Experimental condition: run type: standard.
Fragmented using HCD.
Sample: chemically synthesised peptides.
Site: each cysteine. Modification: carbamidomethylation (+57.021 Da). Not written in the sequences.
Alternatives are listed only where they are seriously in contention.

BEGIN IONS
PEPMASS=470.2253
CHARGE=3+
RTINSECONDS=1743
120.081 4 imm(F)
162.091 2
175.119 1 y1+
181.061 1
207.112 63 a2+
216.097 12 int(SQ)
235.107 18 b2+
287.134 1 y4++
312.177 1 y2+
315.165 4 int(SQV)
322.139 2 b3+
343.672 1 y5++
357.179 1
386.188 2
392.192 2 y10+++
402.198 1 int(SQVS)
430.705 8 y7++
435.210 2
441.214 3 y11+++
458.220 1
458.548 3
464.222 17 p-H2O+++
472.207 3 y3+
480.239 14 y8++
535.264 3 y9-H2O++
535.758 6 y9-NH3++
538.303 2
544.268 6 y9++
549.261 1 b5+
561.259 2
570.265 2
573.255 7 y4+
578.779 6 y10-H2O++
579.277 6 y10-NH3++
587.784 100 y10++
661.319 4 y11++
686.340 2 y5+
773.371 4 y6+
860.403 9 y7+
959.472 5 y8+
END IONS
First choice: SFSQVSSLTCHR (99%)
PTMs: only the fixed ones
Chemical formula: C58H93N19O20S
Calculated mass: 1407.6565 Da
Mass error: -1.7 ppm
Matched intensity: 95%
Bonds covered: 11 of 11